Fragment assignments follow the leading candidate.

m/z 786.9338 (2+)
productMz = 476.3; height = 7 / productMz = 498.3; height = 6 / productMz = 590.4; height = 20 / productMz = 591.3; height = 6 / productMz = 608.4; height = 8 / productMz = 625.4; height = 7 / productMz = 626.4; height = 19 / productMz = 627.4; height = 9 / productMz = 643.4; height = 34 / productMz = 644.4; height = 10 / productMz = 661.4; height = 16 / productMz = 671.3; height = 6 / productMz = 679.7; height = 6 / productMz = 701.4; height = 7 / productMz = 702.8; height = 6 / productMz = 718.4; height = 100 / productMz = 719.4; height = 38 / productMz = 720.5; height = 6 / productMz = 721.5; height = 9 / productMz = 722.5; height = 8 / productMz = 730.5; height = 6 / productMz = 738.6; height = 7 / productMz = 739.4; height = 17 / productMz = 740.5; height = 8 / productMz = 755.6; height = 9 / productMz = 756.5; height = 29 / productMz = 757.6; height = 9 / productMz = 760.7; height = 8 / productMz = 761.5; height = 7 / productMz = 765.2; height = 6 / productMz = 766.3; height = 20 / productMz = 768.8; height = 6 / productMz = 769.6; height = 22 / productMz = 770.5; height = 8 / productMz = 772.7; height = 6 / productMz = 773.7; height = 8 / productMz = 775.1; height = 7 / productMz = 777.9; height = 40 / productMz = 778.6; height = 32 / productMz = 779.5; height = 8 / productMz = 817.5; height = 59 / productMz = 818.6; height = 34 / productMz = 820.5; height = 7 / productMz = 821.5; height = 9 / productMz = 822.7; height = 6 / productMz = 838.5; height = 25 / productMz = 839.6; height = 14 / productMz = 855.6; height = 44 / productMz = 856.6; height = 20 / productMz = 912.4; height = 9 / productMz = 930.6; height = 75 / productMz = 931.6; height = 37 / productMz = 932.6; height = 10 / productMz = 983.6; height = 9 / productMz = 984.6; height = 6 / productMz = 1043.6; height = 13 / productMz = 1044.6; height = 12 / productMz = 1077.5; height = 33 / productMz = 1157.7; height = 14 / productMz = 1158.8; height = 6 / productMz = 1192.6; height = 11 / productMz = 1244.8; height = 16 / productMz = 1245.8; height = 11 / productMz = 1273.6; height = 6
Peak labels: y4+ (476.3) | y5+ (590.4) | y6+ (661.4) | y7+ (718.4) | y8+ (817.5) | y9+ (930.6) | y10+ (1043.6) | y11+ (1157.7) | y12+ (1244.8) | y13++ (679.7) | b6+ (643.4) | b7+ (756.5) | b8+ (855.6) | b10+ (983.6) | y7-NH3+ (701.4) | b6-H2O+ (625.4) | b6-NH3+ (626.4) | b7-H2O+ (738.6) | b7-NH3+ (739.4) | b8-NH3+ (838.5) | precursor-H2O++ (777.9) | y5+ isotope (591.3) | b6-NH3+ isotope (627.4) | y7+ isotope (719.4) | b7-NH3+ isotope (740.5) | b7+ isotope (757.6) | y8+ isotope (818.6) | b8-NH3+ isotope (839.6) | b8+ isotope (856.6) | y9+ isotope (931.6) | b10+ isotope (984.6) | y11+ isotope (1158.8) | y12+ isotope (1245.8)
Leading candidate: TNISNIIVGANSLEK (99%)
Mods: none
Intensity explained: 71%
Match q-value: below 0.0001
Neutral mass: 1571.853 Da

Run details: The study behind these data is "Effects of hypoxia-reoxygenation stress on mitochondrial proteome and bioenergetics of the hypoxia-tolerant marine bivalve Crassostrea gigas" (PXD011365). The sample was obtained from Magallana gigas. Protease used: trypsin. Fragmentation = CID. Expect fragment mass errors of up to 0.5 m/z.